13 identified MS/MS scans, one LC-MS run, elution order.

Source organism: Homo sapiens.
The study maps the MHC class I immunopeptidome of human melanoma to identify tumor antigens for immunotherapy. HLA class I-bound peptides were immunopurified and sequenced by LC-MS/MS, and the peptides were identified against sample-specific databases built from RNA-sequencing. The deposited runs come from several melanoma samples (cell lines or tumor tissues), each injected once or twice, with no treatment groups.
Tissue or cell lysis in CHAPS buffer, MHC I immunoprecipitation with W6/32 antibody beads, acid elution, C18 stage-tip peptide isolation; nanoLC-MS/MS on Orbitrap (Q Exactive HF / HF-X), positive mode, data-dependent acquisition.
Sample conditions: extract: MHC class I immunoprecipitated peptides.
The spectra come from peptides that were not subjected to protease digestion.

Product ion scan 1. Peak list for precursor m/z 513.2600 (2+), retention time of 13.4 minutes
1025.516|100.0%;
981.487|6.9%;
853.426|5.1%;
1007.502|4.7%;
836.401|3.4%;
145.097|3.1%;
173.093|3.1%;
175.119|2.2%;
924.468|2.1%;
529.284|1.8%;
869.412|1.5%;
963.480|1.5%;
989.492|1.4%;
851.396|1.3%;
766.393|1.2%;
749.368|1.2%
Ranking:
- TASGYGGTRR [0.90]
Formula: C41H68N16O15 | Precursor error: +0.4 ppm
Peaks accounted for: 175.119 -> y1 | 766.393 -> y7 | 853.426 -> y8 | 924.468 -> y9 | 173.093 -> b2 | 851.396 -> b9 | 529.284 -> y5-NH3 | 749.368 -> y7-NH3 | 836.401 -> y8-NH3 | 145.097 -> a2 | 1025.516 -> precursor

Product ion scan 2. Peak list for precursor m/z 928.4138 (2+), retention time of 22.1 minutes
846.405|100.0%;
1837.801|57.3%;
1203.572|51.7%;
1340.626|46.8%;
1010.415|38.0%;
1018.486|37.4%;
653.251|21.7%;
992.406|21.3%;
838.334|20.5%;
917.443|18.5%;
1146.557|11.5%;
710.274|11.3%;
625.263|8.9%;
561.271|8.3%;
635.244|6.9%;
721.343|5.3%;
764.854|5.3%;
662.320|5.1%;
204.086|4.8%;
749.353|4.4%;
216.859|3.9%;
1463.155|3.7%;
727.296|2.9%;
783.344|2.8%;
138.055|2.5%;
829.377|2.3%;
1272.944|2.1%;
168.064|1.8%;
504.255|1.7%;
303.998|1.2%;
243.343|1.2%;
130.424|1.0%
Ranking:
- (pyro)-QSESTHGQTAPSTGGRQGS [0.99]
Formula: C72H114N26O32 | Precursor error: +2.0 ppm
Peaks accounted for: 504.255 -> y5 | 561.271 -> y6 | 662.320 -> y7 | 749.353 -> y8 | 846.405 -> y9 | 917.443 -> y10 | 1018.486 -> y11 | 1146.557 -> y12 | 1203.572 -> y13 | 1340.626 -> y14 | 721.343 -> y15²⁺ | 764.854 -> y16²⁺ | 829.377 -> y17²⁺ | 653.251 -> b6 | 710.274 -> b7 | 838.334 -> b8 | 1010.415 -> b10 | 783.344 -> b16²⁺ | 635.244 -> b6-H2O | 992.406 -> b10-H2O

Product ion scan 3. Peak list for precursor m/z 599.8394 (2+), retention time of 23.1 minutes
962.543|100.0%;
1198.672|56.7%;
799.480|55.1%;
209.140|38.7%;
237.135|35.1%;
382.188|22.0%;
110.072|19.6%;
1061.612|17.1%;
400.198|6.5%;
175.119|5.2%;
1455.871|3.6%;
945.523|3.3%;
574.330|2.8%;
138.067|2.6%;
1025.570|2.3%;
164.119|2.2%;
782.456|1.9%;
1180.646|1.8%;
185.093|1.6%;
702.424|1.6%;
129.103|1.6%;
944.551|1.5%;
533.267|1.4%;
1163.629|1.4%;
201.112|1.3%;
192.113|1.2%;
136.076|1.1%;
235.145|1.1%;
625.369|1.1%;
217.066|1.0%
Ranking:
- HVYPKNSVVR [0.99]
Formula: C54H87N17O14 | Precursor error: +2.0 ppm
Peaks accounted for: 175.119 -> y1 | 574.330 -> y5 | 702.424 -> y6 | 799.480 -> y7 | 962.543 -> y8 | 1061.612 -> y9 | 237.135 -> b2 | 400.198 -> b3 | 782.456 -> y7-NH3 | 945.523 -> y8-NH3 | 382.188 -> b3-H2O | 209.140 -> a2 | 1198.672 -> precursor | 625.369 -> internal PKNSVV | 110.072 -> Imm-H | 136.076 -> Imm-Y

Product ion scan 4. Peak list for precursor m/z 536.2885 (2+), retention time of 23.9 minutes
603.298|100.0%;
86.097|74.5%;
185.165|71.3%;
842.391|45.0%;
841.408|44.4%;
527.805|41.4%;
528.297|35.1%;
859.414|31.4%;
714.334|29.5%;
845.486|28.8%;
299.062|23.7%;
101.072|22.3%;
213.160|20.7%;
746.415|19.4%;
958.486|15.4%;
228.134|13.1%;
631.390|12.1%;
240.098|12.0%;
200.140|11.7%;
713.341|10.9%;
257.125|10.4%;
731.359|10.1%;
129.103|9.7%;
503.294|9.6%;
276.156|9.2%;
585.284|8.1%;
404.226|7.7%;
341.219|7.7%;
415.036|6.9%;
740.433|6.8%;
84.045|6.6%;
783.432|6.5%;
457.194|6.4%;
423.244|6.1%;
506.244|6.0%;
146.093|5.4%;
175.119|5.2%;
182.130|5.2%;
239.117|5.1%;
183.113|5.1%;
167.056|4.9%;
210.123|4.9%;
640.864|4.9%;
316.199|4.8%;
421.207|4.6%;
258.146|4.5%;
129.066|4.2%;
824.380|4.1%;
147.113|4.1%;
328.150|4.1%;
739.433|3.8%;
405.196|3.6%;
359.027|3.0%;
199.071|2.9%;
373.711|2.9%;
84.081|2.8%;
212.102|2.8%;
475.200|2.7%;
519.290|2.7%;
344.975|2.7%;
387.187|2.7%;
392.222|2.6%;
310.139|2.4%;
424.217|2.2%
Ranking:
- IVQQPTEEK [0.99]
Formula: C46H78N12O17 | Precursor error: +1.5 ppm
Peaks accounted for: 147.113 -> y1 | 276.156 -> y2 | 405.196 -> y3 | 506.244 -> y4 | 603.298 -> y5 | 731.359 -> y6 | 859.414 -> y7 | 958.486 -> y8 | 213.160 -> b2 | 341.219 -> b3 | 129.103 -> y1-H2O | 258.146 -> y2-H2O | 387.187 -> y3-H2O | 585.284 -> y5-H2O | 713.341 -> y6-H2O | 714.334 -> y6-NH3 | 841.408 -> y7-H2O | 842.391 -> y7-NH3 | 421.207 -> y7-H2O²⁺ | 185.165 -> a2 | 257.125 -> internal QQ | 310.139 -> internal PTE-H2O | 328.150 -> internal PTE | 457.194 -> internal PTEE | 84.045 -> Imm-E-H2O | 84.081 -> Imm-K-NH3 | 86.097 -> Imm-L/I | 101.072 -> Imm-Q
Looks chimeric with: QVVDKVTQR (2+, m/z 536.81): 175.119 -> y1 | 228.134 -> b2 | 404.226 -> y3 | 503.294 -> y4 | 631.390 -> y5 | 746.415 -> y6 | 845.486 -> y7

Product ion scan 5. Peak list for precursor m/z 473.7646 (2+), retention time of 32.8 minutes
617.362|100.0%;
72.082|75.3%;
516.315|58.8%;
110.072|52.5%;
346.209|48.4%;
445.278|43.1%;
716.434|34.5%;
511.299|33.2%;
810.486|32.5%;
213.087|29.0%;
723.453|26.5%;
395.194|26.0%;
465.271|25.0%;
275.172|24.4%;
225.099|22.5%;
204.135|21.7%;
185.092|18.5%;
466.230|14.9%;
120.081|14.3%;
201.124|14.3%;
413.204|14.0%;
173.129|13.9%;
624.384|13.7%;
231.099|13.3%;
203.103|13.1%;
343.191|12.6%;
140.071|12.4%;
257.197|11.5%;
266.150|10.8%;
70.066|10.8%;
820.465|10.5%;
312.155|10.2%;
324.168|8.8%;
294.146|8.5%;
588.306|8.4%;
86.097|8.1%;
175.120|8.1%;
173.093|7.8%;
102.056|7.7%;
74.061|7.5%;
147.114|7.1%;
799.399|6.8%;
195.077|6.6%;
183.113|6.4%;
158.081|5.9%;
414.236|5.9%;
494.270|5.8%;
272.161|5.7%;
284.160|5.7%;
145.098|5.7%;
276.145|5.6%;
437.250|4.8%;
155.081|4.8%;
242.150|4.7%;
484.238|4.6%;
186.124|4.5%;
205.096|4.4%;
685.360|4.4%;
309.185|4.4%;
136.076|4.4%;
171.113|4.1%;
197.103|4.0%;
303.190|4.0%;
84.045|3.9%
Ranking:
- ETVTAVAAGK [0.99]
Formula: C40H71N11O15 | Precursor error: +1.6 ppm
Peaks accounted for: 147.114 -> y1 | 204.135 -> y2 | 275.172 -> y3 | 346.209 -> y4 | 445.278 -> y5 | 516.315 -> y6 | 617.362 -> y7 | 309.185 -> y7²⁺ | 716.434 -> y8 | 231.099 -> b2 | 186.124 -> y2-H2O | 213.087 -> b2-H2O | 312.155 -> b3-H2O | 413.204 -> b4-H2O | 484.238 -> b5-H2O | 102.056 -> a1 | 203.103 -> a2 | 145.098 -> internal TA-CO | 155.081 -> internal TA-H2O | 171.113 -> internal AV | 173.093 -> internal TA | 173.129 -> internal TV-CO | 183.113 -> internal TV-H2O | 201.124 -> internal TV | 242.150 -> internal AVA | 272.161 -> internal VTA | 72.082 -> Imm-V | 74.061 -> Imm-T | 84.045 -> Imm-E-H2O

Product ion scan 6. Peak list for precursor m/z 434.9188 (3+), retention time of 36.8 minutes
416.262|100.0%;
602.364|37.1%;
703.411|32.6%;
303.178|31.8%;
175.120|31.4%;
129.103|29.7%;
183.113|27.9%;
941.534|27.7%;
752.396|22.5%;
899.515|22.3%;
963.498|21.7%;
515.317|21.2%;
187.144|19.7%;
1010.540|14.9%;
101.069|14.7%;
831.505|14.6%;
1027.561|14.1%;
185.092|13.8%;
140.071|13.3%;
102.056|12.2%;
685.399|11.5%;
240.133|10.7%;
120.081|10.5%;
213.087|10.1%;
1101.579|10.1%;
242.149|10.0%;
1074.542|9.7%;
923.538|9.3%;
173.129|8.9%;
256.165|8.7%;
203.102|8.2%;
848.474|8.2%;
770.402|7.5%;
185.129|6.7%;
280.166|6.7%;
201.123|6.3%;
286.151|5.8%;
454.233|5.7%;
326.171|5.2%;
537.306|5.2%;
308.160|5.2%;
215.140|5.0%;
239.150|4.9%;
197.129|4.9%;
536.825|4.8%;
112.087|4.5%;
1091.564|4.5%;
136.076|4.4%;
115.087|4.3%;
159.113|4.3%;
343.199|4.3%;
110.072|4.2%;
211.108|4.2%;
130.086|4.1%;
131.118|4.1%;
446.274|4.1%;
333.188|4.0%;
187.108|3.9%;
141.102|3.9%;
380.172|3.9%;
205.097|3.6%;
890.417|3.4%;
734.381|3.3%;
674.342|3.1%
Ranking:
- ETLQKTSVLQR [0.99]
Formula: C55H99N17O19 | Precursor error: +3.3 ppm
Peaks accounted for: 175.120 -> y1 | 303.178 -> y2 | 416.262 -> y3 | 602.364 -> y5 | 703.411 -> y6 | 831.505 -> y7 | 536.825 -> y9²⁺ | 286.151 -> y2-NH3 | 685.399 -> y6-H2O | 213.087 -> b2-H2O | 326.171 -> b3-H2O | 454.233 -> b4-H2O | 770.402 -> b7-H2O | 102.056 -> a1 | 203.102 -> a2 | 159.113 -> internal SV-CO | 187.108 -> internal SV | 187.144 -> internal TL-CO | 197.129 -> internal TL-H2O | 215.140 -> internal TL | 242.149 -> internal LQ | 343.199 -> internal TLQ | 112.087 -> Imm-R-NH3

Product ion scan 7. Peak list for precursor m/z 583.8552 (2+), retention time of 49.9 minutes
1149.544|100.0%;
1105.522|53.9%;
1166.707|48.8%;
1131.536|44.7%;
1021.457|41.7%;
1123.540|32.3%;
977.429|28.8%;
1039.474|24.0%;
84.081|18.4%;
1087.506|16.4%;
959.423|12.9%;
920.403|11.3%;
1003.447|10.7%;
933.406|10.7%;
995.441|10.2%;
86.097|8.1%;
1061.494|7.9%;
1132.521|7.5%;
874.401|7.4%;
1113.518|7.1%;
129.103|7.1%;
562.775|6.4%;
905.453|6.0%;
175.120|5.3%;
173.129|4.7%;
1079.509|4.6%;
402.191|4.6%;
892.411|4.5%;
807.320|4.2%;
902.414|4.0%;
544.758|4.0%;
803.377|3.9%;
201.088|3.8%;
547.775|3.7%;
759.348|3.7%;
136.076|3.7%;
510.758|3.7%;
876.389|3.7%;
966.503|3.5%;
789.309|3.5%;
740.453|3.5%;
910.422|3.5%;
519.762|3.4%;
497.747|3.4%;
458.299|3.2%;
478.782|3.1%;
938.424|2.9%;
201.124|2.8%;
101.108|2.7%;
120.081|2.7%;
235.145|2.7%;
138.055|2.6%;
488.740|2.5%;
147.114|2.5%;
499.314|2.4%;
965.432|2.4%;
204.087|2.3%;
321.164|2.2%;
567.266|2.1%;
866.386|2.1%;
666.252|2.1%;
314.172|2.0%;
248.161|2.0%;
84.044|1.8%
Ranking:
- EAILAAVPARR [0.90]
Formula: C51H91N17O14 | Precursor error: +2.3 ppm
Peaks accounted for: 175.120 -> y1 | 499.314 -> y4 | 740.453 -> y7 | 201.088 -> b2 | 314.172 -> b3 | 1166.707 -> precursor | 84.044 -> Imm-E-H2O | 86.097 -> Imm-L/I

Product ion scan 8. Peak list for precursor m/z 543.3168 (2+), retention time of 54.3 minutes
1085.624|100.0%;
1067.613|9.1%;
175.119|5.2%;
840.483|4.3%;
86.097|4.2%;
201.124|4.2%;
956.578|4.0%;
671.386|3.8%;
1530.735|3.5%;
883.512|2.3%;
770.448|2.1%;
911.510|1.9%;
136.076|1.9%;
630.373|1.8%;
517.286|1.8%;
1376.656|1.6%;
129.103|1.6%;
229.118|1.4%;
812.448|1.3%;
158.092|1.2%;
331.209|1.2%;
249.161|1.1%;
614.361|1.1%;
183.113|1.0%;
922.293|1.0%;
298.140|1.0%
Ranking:
- EVARLWGVR [0.99]
Formula: C49H80N16O12 | Precursor error: +4.5 ppm
Peaks accounted for: 175.119 -> y1 | 331.209 -> y3 | 517.286 -> y4 | 630.373 -> y5 | 956.578 -> y8 | 229.118 -> b2 | 812.448 -> b7 | 911.510 -> b8 | 158.092 -> y1-NH3 | 840.483 -> y7-NH3 | 201.124 -> a2 | 883.512 -> a8 | 1085.624 -> precursor | 86.097 -> Imm-L/I

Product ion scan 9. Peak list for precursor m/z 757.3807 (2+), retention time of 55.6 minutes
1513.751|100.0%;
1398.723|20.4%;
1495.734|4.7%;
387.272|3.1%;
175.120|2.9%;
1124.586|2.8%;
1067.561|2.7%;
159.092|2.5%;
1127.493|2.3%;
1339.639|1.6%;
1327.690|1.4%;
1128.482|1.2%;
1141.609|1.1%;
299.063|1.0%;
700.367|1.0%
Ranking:
- DAWGPGNSARDVLR [0.90]
Formula: C64H100N22O21 | Precursor error: +2.3 ppm
Peaks accounted for: 175.120 -> y1 | 387.272 -> y3 | 1141.609 -> y11 | 1327.690 -> y12 | 1398.723 -> y13 | 1127.493 -> b11 | 1339.639 -> b13 | 1067.561 -> y10-NH3 | 1124.586 -> y11-NH3 | 1513.751 -> precursor | 159.092 -> Imm-W

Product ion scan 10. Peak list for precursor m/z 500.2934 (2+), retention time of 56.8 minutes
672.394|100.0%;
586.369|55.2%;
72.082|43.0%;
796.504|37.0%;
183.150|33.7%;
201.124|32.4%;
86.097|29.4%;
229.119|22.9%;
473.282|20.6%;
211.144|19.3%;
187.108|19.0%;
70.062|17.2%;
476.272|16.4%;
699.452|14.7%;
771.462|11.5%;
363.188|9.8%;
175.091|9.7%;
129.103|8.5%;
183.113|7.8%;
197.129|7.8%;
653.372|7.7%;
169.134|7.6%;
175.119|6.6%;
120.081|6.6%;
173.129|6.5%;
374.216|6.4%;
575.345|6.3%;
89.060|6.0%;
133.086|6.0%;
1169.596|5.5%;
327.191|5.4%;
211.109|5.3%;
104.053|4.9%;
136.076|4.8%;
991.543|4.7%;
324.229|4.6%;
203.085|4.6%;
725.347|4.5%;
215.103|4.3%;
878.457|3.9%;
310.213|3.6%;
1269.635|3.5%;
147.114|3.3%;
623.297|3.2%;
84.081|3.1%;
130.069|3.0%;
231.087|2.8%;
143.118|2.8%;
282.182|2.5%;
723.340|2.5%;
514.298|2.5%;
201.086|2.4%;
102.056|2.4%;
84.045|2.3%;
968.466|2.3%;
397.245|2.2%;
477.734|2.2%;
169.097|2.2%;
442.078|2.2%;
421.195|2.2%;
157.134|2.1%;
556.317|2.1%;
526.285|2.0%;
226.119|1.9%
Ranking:
- EVVPVLSEK [0.90]
Formula: C45H78N10O15 | Precursor error: +7.4 ppm
Peaks accounted for: 147.114 -> y1 | 363.188 -> y3 | 476.272 -> y4 | 575.345 -> y5 | 672.394 -> y6 | 771.462 -> y7 | 229.119 -> b2 | 129.103 -> y1-H2O | 211.109 -> b2-H2O | 102.056 -> a1 | 201.124 -> a2 | 169.134 -> internal VP-CO | 197.129 -> internal VP | 310.213 -> internal PVL | 397.245 -> internal PVLS | 526.285 -> internal PVLSE | 72.082 -> Imm-V | 84.045 -> Imm-E-H2O | 84.081 -> Imm-K-NH3 | 86.097 -> Imm-L/I

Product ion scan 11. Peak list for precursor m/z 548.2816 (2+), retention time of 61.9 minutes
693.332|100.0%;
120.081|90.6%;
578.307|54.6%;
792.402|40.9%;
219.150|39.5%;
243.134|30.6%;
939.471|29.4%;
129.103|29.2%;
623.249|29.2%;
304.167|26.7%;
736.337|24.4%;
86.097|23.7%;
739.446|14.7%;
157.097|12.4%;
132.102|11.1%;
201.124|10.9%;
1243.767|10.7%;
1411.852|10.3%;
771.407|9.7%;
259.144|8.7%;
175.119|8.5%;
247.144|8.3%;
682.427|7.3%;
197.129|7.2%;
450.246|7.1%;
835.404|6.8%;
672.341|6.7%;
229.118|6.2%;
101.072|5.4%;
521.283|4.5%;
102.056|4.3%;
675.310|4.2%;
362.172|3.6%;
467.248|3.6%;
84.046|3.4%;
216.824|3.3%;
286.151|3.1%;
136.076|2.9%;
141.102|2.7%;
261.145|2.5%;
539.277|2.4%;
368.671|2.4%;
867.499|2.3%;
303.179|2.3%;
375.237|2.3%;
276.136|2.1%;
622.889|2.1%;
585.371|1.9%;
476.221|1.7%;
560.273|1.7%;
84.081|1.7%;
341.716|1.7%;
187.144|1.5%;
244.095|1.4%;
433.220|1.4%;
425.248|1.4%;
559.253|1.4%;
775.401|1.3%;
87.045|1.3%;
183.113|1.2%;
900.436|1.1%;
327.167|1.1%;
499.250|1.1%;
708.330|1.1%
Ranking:
- GVFVDGAFQR [0.99]
Formula: C50H74N14O14 | Precursor error: -2.0 ppm
Peaks accounted for: 175.119 -> y1 | 303.179 -> y2 | 450.246 -> y3 | 521.283 -> y4 | 578.307 -> y5 | 693.332 -> y6 | 792.402 -> y7 | 939.471 -> y8 | 157.097 -> b2 | 304.167 -> b3 | 433.220 -> y3-NH3 | 129.103 -> a2 | 539.277 -> precursor-H2O²⁺ | 219.150 -> internal VF-CO | 244.095 -> internal DGA | 247.144 -> internal VF | 276.136 -> internal FQ | 362.172 -> internal FVD | 84.046 -> Imm-Q-NH3 | 101.072 -> Imm-Q | 120.081 -> Imm-F

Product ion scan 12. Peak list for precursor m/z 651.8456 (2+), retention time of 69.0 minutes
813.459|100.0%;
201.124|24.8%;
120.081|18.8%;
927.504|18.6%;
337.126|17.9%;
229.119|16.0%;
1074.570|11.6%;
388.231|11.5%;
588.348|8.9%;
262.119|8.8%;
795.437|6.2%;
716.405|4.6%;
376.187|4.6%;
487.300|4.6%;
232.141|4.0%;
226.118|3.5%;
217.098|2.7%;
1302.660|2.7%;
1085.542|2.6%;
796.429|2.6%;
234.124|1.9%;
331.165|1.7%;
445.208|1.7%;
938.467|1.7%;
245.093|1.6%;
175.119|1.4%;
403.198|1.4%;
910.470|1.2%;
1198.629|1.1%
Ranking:
- DIFNPQTVGVGR [0.99]
Formula: C57H91N17O18 | Precursor error: +3.0 ppm
Peaks accounted for: 175.119 -> y1 | 232.141 -> y2 | 388.231 -> y4 | 487.300 -> y5 | 588.348 -> y6 | 716.405 -> y7 | 813.459 -> y8 | 927.504 -> y9 | 1074.570 -> y10 | 229.119 -> b2 | 376.187 -> b3 | 796.429 -> y8-NH3 | 910.470 -> y9-NH3 | 201.124 -> a2 | 226.118 -> internal PQ | 234.124 -> internal FN-CO | 262.119 -> internal FN | 120.081 -> Imm-F

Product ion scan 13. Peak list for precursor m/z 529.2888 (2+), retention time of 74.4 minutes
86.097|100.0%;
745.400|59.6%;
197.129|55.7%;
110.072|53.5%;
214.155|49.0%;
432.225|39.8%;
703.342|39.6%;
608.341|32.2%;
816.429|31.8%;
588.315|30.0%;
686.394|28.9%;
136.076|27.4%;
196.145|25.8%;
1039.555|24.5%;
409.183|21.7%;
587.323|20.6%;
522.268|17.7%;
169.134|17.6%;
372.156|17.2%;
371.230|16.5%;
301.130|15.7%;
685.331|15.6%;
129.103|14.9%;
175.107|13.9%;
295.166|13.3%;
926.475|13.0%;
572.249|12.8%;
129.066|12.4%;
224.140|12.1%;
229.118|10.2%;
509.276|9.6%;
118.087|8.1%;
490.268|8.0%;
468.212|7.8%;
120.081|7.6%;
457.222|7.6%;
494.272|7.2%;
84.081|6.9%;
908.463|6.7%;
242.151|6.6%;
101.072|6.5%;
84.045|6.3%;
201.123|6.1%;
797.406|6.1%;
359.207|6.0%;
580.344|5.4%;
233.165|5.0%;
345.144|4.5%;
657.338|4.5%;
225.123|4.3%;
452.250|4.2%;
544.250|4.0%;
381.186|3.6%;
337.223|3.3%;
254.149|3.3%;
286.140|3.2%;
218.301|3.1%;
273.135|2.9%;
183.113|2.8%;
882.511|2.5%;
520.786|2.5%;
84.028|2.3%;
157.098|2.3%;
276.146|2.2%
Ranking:
- QILDGVHYL [0.99]
Formula: C49H76N12O14 | Precursor error: +2.5 ppm
Peaks accounted for: 295.166 -> y2 | 432.225 -> y3 | 588.315 -> y5 | 703.342 -> y6 | 816.429 -> y7 | 242.151 -> b2 | 926.475 -> b8 | 685.331 -> y6-H2O | 224.140 -> b2-H2O | 225.123 -> b2-NH3 | 337.223 -> b3-H2O | 452.250 -> b4-H2O | 509.276 -> b5-H2O | 608.341 -> b6-H2O | 745.400 -> b7-H2O | 908.463 -> b8-H2O | 101.072 -> a1 | 214.155 -> a2 | 129.103 -> internal GV-CO | 157.098 -> internal GV | 201.123 -> internal LD-CO | 229.118 -> internal LD | 273.135 -> internal HY-CO | 286.140 -> internal LDG | 301.130 -> internal HY | 409.183 -> internal DGVH | 457.222 -> internal GVHY | 84.045 -> Imm-Q-NH3 | 86.097 -> Imm-L/I | 110.072 -> Imm-H | 136.076 -> Imm-Y
Looks chimeric with: KVFDPVPVGV (2+, m/z 528.81): 118.087 -> y1 | 175.107 -> y2 | 371.230 -> y4 | 490.268 -> b4 | 587.323 -> b5 | 882.511 -> b8